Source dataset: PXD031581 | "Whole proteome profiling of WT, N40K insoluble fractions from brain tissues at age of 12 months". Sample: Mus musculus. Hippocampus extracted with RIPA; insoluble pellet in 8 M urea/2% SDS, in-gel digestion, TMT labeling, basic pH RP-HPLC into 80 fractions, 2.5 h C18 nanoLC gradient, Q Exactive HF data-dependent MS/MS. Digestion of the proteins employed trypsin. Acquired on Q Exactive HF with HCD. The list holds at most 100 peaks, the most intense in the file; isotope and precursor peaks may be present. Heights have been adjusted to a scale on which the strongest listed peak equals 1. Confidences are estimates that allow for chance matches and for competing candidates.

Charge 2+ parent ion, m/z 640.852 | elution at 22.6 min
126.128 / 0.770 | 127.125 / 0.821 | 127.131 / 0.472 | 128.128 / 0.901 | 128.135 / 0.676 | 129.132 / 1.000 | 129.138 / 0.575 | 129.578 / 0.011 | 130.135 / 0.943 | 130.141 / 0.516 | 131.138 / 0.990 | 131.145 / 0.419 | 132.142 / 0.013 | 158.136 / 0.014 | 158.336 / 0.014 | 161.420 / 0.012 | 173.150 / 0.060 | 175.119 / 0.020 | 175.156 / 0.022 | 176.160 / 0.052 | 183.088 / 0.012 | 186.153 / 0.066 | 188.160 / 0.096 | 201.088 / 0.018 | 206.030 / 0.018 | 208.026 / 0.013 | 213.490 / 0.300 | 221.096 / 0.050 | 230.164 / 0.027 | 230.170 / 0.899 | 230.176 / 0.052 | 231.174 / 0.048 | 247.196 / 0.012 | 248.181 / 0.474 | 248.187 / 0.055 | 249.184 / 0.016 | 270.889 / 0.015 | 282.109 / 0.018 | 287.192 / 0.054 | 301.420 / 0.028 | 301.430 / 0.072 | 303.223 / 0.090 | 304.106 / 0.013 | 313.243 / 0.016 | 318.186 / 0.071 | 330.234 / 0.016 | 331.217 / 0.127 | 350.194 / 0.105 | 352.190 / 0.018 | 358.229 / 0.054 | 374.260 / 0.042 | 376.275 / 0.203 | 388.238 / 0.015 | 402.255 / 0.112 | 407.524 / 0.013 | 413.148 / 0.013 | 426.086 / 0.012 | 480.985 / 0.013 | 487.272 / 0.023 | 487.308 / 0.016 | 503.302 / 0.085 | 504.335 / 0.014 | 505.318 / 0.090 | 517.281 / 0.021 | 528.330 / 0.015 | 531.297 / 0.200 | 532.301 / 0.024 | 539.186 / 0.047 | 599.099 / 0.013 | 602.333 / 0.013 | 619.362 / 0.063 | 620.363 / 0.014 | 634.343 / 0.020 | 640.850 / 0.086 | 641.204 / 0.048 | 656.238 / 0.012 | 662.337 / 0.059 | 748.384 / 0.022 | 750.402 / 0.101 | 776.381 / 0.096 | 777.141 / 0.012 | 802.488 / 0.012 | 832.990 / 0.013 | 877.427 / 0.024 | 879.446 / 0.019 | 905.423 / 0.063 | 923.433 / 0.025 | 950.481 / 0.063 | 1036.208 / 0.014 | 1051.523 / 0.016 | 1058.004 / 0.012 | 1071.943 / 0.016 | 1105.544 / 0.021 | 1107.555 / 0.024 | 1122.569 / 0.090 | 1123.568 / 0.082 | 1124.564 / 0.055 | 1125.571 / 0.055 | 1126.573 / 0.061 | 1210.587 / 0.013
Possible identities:
1. [TMT6plex]-TAEMNEK[TMT6plex] [99%]
Chemical formula: C48[13C]8H95N11[15N]2O18S
Theoretical neutral mass: 1279.6848 Da
Explained intensity: 80%
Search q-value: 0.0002
Protein match: SWI/SNF-related matrix-associated actin-dependent regulator of chromatin subfamily A member 5 (Smarca5, Q91ZW3)
Residues: 684-690
Organism: Mus musculus
Measured neutral mass: 1279.689 Da
Stretches of unproven order: none
Peak labels: [(129.132, "reporter"), (131.138, "reporter"), (130.135, "reporter"), (128.128, "reporter"), (230.170, "tag ion"), (127.125, "reporter"), (126.128, "reporter"), (128.135, "reporter"), (129.138, "reporter"), (130.141, "reporter"), (127.131, "reporter"), (131.145, "reporter"), (376.275, "y1+"), (531.297, "b3+"), (331.217, "b1+"), (402.255, "b2+"), (750.402, "y4+"), (776.381, "b5+"), (505.318, "y2+"), (303.223, "a1+"), (640.850, "p++"), (503.302, "a3+"), (619.362, "y3+"), (950.481, "y6+"), (905.423, "b6+"), (662.337, "b4+"), (231.174, "tag ion M+1"), (374.260, "a2+"), (877.427, "a6+"), (532.301, "b3+ M+1"), (748.384, "a5+"), (634.343, "a4+"), (879.446, "y5+"), (487.308, "y2-H2O+"), (620.363, "y3+ M+1"), (602.333, "y3-NH3+"), (132.142, "reporter M+1")]